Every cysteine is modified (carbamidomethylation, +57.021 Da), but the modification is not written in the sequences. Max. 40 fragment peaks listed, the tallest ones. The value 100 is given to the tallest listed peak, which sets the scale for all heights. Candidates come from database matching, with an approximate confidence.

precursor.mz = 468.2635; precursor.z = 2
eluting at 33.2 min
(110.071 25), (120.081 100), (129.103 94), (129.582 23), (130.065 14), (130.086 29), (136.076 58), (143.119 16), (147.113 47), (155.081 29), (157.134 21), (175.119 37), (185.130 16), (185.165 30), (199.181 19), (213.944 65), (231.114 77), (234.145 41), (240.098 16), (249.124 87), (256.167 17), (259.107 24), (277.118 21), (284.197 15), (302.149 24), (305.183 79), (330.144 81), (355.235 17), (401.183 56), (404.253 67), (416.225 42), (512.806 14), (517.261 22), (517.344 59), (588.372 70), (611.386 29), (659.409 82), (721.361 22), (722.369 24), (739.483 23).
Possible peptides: {"EFAALVASK": "99%"}
Elemental formula: C43H70N10O13
Theoretical neutral mass: 934.5124 Da
Mass error: +0.1 ppm
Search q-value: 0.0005
Protein: 26S proteasome non-ATPase regulatory subunit 1 (psmd1, F1QK93)
Organism: Danio rerio
Order not fixed by the main ion series: E1-F2, A4-L5
What each peak is:
- 120.081: imm F
- 129.103: y1-H2O+
- 130.086: y1-NH3+
- 147.113: y1+
- 157.134: internal AL-CO
- 185.130: internal AL
- 234.145: y2+
- 249.124: a2+
- 256.167: internal AAL
- 259.107: b2-H2O+
- 277.118: b2+
- 284.197: internal ALV
- 305.183: y3+
- 330.144: b3-H2O+
- 355.235: internal AALV
- 401.183: b4-H2O+
- 404.253: y4+
- 588.372: y6+
- 659.409: y7+

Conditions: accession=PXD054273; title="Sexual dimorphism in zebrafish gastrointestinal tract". The sample originates from Danio rerio. Conditions of this sample: material: gastrointestinal tract. The protein sample was treated with trypsin for digestion. Acquisition details: instrument Q Exactive HF, fragmentation HCD.